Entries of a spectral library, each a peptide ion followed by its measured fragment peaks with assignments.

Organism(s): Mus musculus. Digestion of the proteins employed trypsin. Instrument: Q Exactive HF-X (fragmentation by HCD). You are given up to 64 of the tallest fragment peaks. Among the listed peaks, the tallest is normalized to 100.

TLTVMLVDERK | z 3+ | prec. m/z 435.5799
<pre>
98.985 11
100.112 4
101.071 15
104.053 7 <immonium M>
110.072 2
120.081 8
129.102 15 <y(1)-H2O+>
130.066 3
130.086 3 <y(1)-NH3+>
136.076 6
142.123 4
143.118 7
147.113 5 <y(1)+>
155.117 4
169.134 3
173.129 50 <internal TV-CO>
175.119 5
183.112 2 <internal TV-H2O>
185.165 4
187.144 100 <a(2)+>
197.128 3 <b(2)-H2O+>
201.123 28 <internal TV>
203.121 5 <internal VM-CO>
207.627 2 <y(3)-H2O++>
208.953 2
210.951 5
215.139 14 <b(2)+>
216.635 7 <y(3)++>
217.137 12 <internal ML-CO>
231.116 2 <internal VM>
245.132 5 <internal ML>
267.116 2
287.142 3
296.197 2
298.176 3 <b(3)-H2O+>
302.820 2
303.214 5 <y(2)+>
304.161 6
323.679 3 <y(5)++>
332.164 10 <internal TVM>
334.727 3
380.221 3 <y(6)++>
397.244 2 <b(4)-H2O+>
419.187 4
426.750 3
432.258 23 <y(3)+>
433.256 3
445.247 3 <internal LTVM>
445.742 15 <y(7)++>
495.277 4 <y(8)++>
518.256 3
528.287 2 <b(5)-H2O+>
545.798 7 <y(9)++>
547.283 22 <y(4)+>
613.360 4
631.341 4
641.370 2 <b(6)-H2O+>
646.352 26 <y(5)+>
741.426 4 <y(6)-H2O+>
743.444 4
759.435 22 <y(6)+>
762.376 6
890.477 34 <y(7)+>
989.536 2 <y(8)+>
</pre>
Reliability: confident

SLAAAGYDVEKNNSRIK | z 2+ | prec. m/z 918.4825
<pre>
129.103 15 <y(1)-H2O+>
147.900 10
173.129 51 <a(2)+>
201.124 63 <b(2)+>
216.613 93
254.151 17 <b(3)-H2O+>
256.132 15
260.199 12 <y(2)+>
272.160 99 <b(3)+>
302.843 12
315.203 20 <a(4)+>
325.189 14 <b(4)-H2O+>
334.106 13
343.199 57 <b(4)+>
386.243 15 <a(5)+>
396.225 21 <b(5)-H2O+>
409.224 16
414.237 26 <b(5)+>
453.249 15 <b(6)-H2O+>
518.190 17
683.342 13
683.866 14
711.872 48 <y(12)++>
731.410 35 <y(6)+>
747.392 36 <y(13)++>
749.353 13 <b(8)+>
780.152 14
782.907 52 <y(14)++>
818.426 74 <y(15)++>
845.441 13 <b(16)++>
854.441 30
859.514 42 <y(7)+>
860.500 15
909.474 30 <parent-H2O++>
909.974 67 <parent-NH3++>
988.558 42 <y(8)+>
1003.524 22
1077.453 14
1087.625 50 <y(9)+>
1104.568 17
1184.630 13 <y(10)-H2O+>
1202.648 68 <y(10)+>
1219.605 22 <b(12)+>
1220.584 13
1365.711 19 <y(11)+>
1366.718 20 <y(11)+ isotope>
1422.726 100 <y(12)+>
1424.748 15
1493.771 39 <y(13)+>
1564.806 23 <y(14)+>
1565.779 14
1635.862 21 <y(15)+>
</pre>
Reliability: confident